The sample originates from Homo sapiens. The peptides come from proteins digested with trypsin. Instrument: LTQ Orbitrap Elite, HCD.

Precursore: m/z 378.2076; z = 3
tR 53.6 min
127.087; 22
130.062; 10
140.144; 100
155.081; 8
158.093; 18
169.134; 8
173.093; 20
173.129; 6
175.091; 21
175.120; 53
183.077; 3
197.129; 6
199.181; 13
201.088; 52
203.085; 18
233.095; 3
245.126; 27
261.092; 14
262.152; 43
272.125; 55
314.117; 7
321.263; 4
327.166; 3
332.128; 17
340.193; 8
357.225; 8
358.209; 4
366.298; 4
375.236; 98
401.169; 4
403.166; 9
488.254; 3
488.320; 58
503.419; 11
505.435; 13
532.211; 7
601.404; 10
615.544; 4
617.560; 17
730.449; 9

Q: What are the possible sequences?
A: AEAMEILLSR
Match probability: 99%

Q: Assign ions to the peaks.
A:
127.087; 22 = n/a
130.062; 10 = n/a
140.144; 100 = n/a
155.081; 8 = n/a
158.093; 18 = y1-17
169.134; 8 = n/a
173.093; 20 = a2
173.129; 6 = n/a
175.091; 21 = internal AM-28
175.120; 53 = y1
183.077; 3 = b2-18
197.129; 6 = n/a
199.181; 13 = n/a
201.088; 52 = b2
203.085; 18 = internal AM
233.095; 3 = internal ME-28
245.126; 27 = y2-17
261.092; 14 = internal ME
262.152; 43 = y2
272.125; 55 = b3
314.117; 7 = internal EAM-18
321.263; 4 = n/a
327.166; 3 = n/a
332.128; 17 = internal EAM
340.193; 8 = n/a
357.225; 8 = y3-18
358.209; 4 = y3-17
366.298; 4 = n/a
375.236; 98 = y3
401.169; 4 = n/a
403.166; 9 = b4
488.254; 3 = n/a
488.320; 58 = y4
503.419; 11 = n/a
505.435; 13 = n/a
532.211; 7 = b5
601.404; 10 = y5
615.544; 4 = n/a
617.560; 17 = n/a
730.449; 9 = y6